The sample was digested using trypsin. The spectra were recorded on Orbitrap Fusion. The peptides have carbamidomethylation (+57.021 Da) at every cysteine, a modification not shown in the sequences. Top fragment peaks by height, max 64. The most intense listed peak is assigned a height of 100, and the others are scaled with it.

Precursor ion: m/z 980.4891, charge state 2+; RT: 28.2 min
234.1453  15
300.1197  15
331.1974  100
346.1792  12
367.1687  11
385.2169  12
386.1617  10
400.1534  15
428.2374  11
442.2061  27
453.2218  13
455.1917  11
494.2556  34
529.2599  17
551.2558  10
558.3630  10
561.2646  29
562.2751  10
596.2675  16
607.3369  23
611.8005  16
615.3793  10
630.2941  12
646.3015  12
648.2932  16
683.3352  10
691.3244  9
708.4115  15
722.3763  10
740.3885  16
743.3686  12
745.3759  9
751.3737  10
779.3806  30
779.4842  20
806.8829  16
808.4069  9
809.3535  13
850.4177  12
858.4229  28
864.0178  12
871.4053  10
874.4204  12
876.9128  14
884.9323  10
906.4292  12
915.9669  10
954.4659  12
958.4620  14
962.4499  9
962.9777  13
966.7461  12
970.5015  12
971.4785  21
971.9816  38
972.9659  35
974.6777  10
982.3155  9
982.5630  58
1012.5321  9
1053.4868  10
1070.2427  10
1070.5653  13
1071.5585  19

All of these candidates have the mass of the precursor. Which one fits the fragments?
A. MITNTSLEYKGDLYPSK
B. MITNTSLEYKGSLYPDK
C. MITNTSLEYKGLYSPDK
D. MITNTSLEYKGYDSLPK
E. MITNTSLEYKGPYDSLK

A. Series b and y, matched ions: 12 for A, 8 for B, 8 for C, 8 for D and 8 for E.

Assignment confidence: 99%
Fragment assignments: 234.1453 is y2; 331.1974 is y3; 346.1792 is b3; 442.2061 is b4-H2O; 494.2556 is y4; 561.2646 is b5; 607.3369 is y5; 630.2941 is b6-H2O; 648.2932 is b6; 722.3763 is y6; 743.3686 is b7-H2O; 779.3806 is y7; 806.8829 is b14-NH3++; 858.4229 is y15++; 971.4785 is precursor-H2O++; 971.9816 is precursor-NH3++; 1053.4868 is b9; 1070.5653 is y9